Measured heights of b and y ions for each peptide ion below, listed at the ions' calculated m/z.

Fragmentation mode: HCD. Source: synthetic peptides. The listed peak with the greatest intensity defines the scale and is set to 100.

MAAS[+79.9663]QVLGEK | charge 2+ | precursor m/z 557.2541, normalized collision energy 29
147.113 (Intensität 45) (y1) / 203.085 (Intensität 100) (b2) / 274.122 (Intensität 20) (b3) / 276.155 (Intensität 10) (y2) / 333.177 (Intensität 72) (y3)
446.261 (Intensität 54) (y4) / 491.734 (Intensität 18) (y9(2+)) / 545.329 (Intensität 22) (y5) / 673.388 (Intensität 19) (y6) / 840.386 (Intensität 35) (y7)
911.423 (Intensität 41) (y8) / 982.461 (Intensität 55) (y9)

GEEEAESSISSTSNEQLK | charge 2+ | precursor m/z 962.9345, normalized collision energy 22
147.113 (Intensität 8) (y1) / 187.071 (Intensität 7) (b2) / 260.197 (Intensität 4) (y2) / 316.114 (Intensität 7) (b3) / 388.255 (Intensität 3) (y3)
445.157 (Intensität 10) (b4) / 516.194 (Intensität 14) (b5) / 517.298 (Intensität 4) (y4) / 631.341 (Intensität 5) (y5) / 645.236 (Intensität 20) (b6)
718.373 (Intensität 10) (y6) / 732.268 (Intensität 12) (b7) / 740.860 (Intensität 4) (y14(2+)) / 805.381 (Intensität 5) (y15(2+)) / 819.300 (Intensität 8) (b8)
869.903 (Intensität 8) (y16(2+)) / 906.453 (Intensität 29) (y8) / 932.384 (Intensität 82) (b9) / 993.485 (Intensität 100) (y9) / 1019.416 (Intensität 8) (b10)
1106.569 (Intensität 27) (y10) / 1193.601 (Intensität 24) (y11) / 1280.633 (Intensität 41) (y12) / 1409.675 (Intensität 19) (y13) / 1480.713 (Intensität 12) (y14)
1537.614 (Intensität 4) (b15) / 1665.672 (Intensität 3) (b16) / 1778.756 (Intensität 3) (b17)

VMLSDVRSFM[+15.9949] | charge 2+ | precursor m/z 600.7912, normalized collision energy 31
166.053 (Intensität 6) (y1) / 231.116 (Intensität 39) (b2) / 344.200 (Intensität 4) (b3) / 431.232 (Intensität 100) (b4) / 485.737 (Intensität 4) (y8(2+))
556.255 (Intensität 4) (y4) / 655.323 (Intensität 14) (y5) / 770.350 (Intensität 9) (y6) / 857.382 (Intensität 29) (y7) / 970.466 (Intensität 33) (y8)
1035.529 (Intensität 1) (b9) / 1101.507 (Intensität 4) (y9)

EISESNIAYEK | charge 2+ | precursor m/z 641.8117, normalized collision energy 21
147.113 (Intensität 11) (y1) / 243.134 (Intensität 44) (b2) / 276.155 (Intensität 21) (y2) / 330.166 (Intensität 3) (b3) / 439.219 (Intensität 33) (y3)
459.209 (Intensität 4) (b4) / 477.232 (Intensität 3) (y8(2+)) / 510.256 (Intensität 43) (y4) / 520.748 (Intensität 30) (y9(2+)) / 546.241 (Intensität 1) (b5)
577.290 (Intensität 4) (y10(2+)) / 623.340 (Intensität 13) (y5) / 737.383 (Intensität 20) (y6) / 773.368 (Intensität 3) (b7) / 824.415 (Intensität 59) (y7)
844.405 (Intensität 1) (b8) / 953.457 (Intensität 17) (y8) / 1040.490 (Intensität 100) (y9)

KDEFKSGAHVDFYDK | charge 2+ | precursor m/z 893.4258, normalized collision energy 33
147.113 (Intensität 35) (y1) / 244.129 (Intensität 49) (b2) / 262.140 (Intensität 100) (y2) / 373.172 (Intensität 34) (b3) / 425.203 (Intensität 59) (y3)
500.746 (Intensität 17) (b9(2+)) / 520.240 (Intensität 24) (b4) / 550.280 (Intensität 17) (b10(2+)) / 572.271 (Intensität 77) (y4) / 607.794 (Intensität 67) (b11(2+))
633.809 (Intensität 12) (y11(2+)) / 648.335 (Intensität 39) (b5) / 681.328 (Intensität 39) (b12(2+)) / 687.298 (Intensität 72) (y5) / 707.344 (Intensität 12) (y12(2+))
735.367 (Intensität 10) (b6) / 762.859 (Intensität 26) (b13(2+)) / 771.865 (Intensität 13) (y13(2+)) / 786.367 (Intensität 29) (y6) / 792.389 (Intensität 5) (b7)
820.373 (Intensität 43) (b14(2+)) / 829.378 (Intensität 24) (y14(2+)) / 863.426 (Intensität 17) (b8) / 923.426 (Intensität 37) (y7) / 994.463 (Intensität 13) (y8)
1000.485 (Intensität 24) (b9) / 1051.484 (Intensität 33) (y9) / 1099.553 (Intensität 28) (b10) / 1138.516 (Intensität 81) (y10) / 1214.580 (Intensität 28) (b11)
1266.611 (Intensität 28) (y11) / 1361.648 (Intensität 9) (b12) / 1413.680 (Intensität 11) (y12)

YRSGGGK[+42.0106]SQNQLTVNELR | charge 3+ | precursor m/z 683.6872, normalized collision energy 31
175.119 (Intensität 7) (y1) / 288.203 (Intensität 13) (y2) / 320.172 (Intensität 6) (b2) / 374.690 (Intensität 11) (b7(2+)) / 417.246 (Intensität 6) (y3)
418.206 (Intensität 9) (b8(2+)) / 464.225 (Intensität 4) (b4) / 482.236 (Intensität 4) (b9(2+)) / 521.247 (Intensität 5) (b5) / 531.289 (Intensität 28) (y4)
539.257 (Intensität 15) (b10(2+)) / 578.268 (Intensität 6) (b6) / 603.286 (Intensität 30) (b11(2+)) / 630.357 (Intensität 31) (y5) / 659.829 (Intensität 5) (b12(2+))
710.352 (Intensität 2) (b13(2+)) / 731.405 (Intensität 100) (y6) / 748.374 (Intensität 43) (b7) / 835.406 (Intensität 16) (b8) / 844.489 (Intensität 59) (y7)
963.464 (Intensität 18) (b9) / 972.547 (Intensität 19) (y8) / 1077.507 (Intensität 10) (b10) / 1086.590 (Intensität 20) (y9) / 1205.566 (Intensität 6) (b11)
1214.649 (Intensität 1) (y10) / 1318.650 (Intensität 2) (b12)

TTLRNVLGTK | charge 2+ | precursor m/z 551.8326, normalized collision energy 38
147.113 (Intensität 100) (y1) / 203.103 (Intensität 18) (b2) / 248.160 (Intensität 49) (y2) / 293.669 (Intensität 4) (b5(2+)) / 305.182 (Intensität 74) (y3)
343.203 (Intensität 7) (b6(2+)) / 394.243 (Intensität 2) (y7(2+)) / 418.266 (Intensität 23) (y4) / 428.256 (Intensität 3) (b8(2+)) / 450.785 (Intensität 5) (y8(2+))
472.288 (Intensität 23) (b4) / 501.309 (Intensität 8) (y9(2+)) / 517.334 (Intensität 3) (y5) / 586.331 (Intensität 58) (b5) / 631.377 (Intensität 8) (y6)
685.399 (Intensität 94) (b6) / 787.478 (Intensität 9) (y7) / 798.483 (Intensität 65) (b7) / 855.505 (Intensität 95) (b8) / 900.562 (Intensität 18) (y8)
956.552 (Intensität 23) (b9) / 1001.610 (Intensität 7) (y9)

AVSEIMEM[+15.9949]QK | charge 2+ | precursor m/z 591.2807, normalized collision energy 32
147.113 (Intensität 11) (y1) / 171.113 (Intensität 79) (b2) / 258.145 (Intensität 28) (b3) / 275.171 (Intensität 12) (y2) / 341.649 (Intensität 2) (y5(2+))
387.187 (Intensität 17) (b4) / 398.191 (Intensität 7) (y6(2+)) / 422.207 (Intensität 32) (y3) / 500.271 (Intensität 3) (b5) / 551.249 (Intensität 41) (y4)
682.290 (Intensität 100) (y5) / 795.374 (Intensität 72) (y6) / 907.390 (Intensität 3) (b8) / 924.417 (Intensität 19) (y7) / 1011.449 (Intensität 95) (y8)

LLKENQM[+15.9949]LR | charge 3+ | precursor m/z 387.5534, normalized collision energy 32
175.119 (Intensität 59) (y1) / 227.175 (Intensität 11) (b2) / 288.203 (Intensität 62) (y2) / 299.682 (Intensität 3) (b5(2+)) / 435.238 (Intensität 34) (y3)
467.742 (Intensität 100) (y7(2+)) / 484.313 (Intensität 7) (b4) / 524.284 (Intensität 30) (y8(2+)) / 563.297 (Intensität 20) (y4) / 598.356 (Intensität 5) (b5)
677.340 (Intensität 48) (y5) / 806.383 (Intensität 93) (y6) / 934.477 (Intensität 3) (y7)

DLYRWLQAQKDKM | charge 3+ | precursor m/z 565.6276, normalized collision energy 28
150.058 (Intensität 65) (y1) / 229.118 (Intensität 30) (b2) / 278.153 (Intensität 12) (y2) / 360.689 (Intensität 14) (y6(2+)) / 393.180 (Intensität 11) (y3)
424.227 (Intensität 7) (b6(2+)) / 424.718 (Intensität 14) (y7(2+)) / 488.256 (Intensität 16) (b7(2+)) / 521.275 (Intensität 18) (y4) / 548.283 (Intensität 14) (b4)
649.334 (Intensität 16) (y5) / 651.851 (Intensität 6) (b10(2+)) / 652.351 (Intensität 15) (y10(2+)) / 709.365 (Intensität 23) (b11(2+)) / 720.371 (Intensität 50) (y6)
733.882 (Intensität 100) (y11(2+)) / 773.412 (Intensität 54) (b12(2+)) / 847.446 (Intensität 37) (b6) / 848.429 (Intensität 28) (y7) / 975.505 (Intensität 13) (b7)
1046.542 (Intensität 6) (b8)

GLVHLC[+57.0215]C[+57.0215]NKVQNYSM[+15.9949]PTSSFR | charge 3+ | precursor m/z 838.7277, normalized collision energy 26
175.119 (Intensität 7) (y1) / 270.181 (Intensität 12) (b3) / 407.240 (Intensität 49) (b4) / 409.219 (Intensität 7) (y3) / 520.324 (Intensität 35) (b5)
541.765 (Intensität 11) (b9(2+)) / 591.300 (Intensität 46) (b10(2+)) / 655.329 (Intensität 42) (b11(2+)) / 680.355 (Intensität 9) (b6) / 694.352 (Intensität 100) (y6)
712.350 (Intensität 11) (b12(2+)) / 793.882 (Intensität 49) (b13(2+)) / 837.398 (Intensität 23) (b14(2+)) / 837.899 (Intensität 11) (y14(2+)) / 841.387 (Intensität 26) (y7)
910.916 (Intensität 32) (b15(2+)) / 917.914 (Intensität 14) (y15(2+)) / 928.419 (Intensität 65) (y8) / 954.428 (Intensität 14) (b8) / 997.930 (Intensität 61) (y16(2+))
1054.472 (Intensität 68) (y17(2+)) / 1082.523 (Intensität 16) (b9) / 1091.483 (Intensität 42) (y9) / 1123.001 (Intensität 53) (y18(2+)) / 1205.526 (Intensität 35) (y10)
1333.584 (Intensität 23) (y11)

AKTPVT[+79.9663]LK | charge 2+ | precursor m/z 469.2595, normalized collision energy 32
147.113 (Intensität 15) (y1) / 200.139 (Intensität 100) (b2) / 260.197 (Intensität 10) (y2) / 301.187 (Intensität 37) (b3) / 319.170 (Intensität 3) (y5(2+))
369.694 (Intensität 1) (y6(2+)) / 433.741 (Intensität 2) (y7(2+)) / 441.211 (Intensität 3) (y3) / 497.308 (Intensität 2) (b5) / 540.279 (Intensität 2) (y4)
637.332 (Intensität 46) (y5) / 738.380 (Intensität 40) (y6)

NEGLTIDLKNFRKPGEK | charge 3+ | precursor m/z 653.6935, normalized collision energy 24
244.093 (Intensität 37) (b2) / 301.114 (Intensität 15) (b3) / 414.198 (Intensität 12) (b4) / 515.246 (Intensität 2) (b5) / 608.862 (Intensität 7) (y10(2+))
628.330 (Intensität 5) (b6) / 666.375 (Intensität 10) (y11(2+)) / 722.917 (Intensität 15) (y12(2+)) / 773.441 (Intensität 54) (y13(2+)) / 829.983 (Intensität 12) (y14(2+))
858.494 (Intensität 100) (y15(2+)) / 923.015 (Intensität 2) (y16(2+))